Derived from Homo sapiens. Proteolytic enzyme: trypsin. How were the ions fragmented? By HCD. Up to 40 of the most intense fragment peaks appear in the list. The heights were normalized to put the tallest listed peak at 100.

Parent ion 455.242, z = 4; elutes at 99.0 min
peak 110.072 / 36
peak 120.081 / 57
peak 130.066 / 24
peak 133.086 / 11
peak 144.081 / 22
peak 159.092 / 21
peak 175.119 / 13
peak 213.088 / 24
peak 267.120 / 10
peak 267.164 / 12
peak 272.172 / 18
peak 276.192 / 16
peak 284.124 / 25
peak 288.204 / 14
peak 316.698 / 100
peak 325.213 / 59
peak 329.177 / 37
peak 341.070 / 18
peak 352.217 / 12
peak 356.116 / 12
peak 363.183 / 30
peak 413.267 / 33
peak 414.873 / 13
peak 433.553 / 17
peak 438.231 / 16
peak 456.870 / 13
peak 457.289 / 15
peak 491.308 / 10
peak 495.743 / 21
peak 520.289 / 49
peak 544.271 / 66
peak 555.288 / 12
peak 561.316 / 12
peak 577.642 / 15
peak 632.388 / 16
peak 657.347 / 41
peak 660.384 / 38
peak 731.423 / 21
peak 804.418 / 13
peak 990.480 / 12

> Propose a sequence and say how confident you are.
SGLRFVAPDAFHFTPR [high, 99%]

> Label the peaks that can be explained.
110.072 -> imm. H; 120.081 -> imm. F; 175.119 -> y1; 213.088 -> internal PD; 272.172 -> y2; 284.124 -> internal APD; 329.177 -> y5(2+); 363.183 -> y9(3+); 438.231 -> y7(2+); 495.743 -> y8(2+); 520.289 -> y4; 544.271 -> y9(2+); 561.316 -> b5; 577.642 -> y15(3+); 632.388 -> a6; 657.347 -> y5; 660.384 -> b6; 731.423 -> b7; 804.418 -> y6; 990.480 -> y8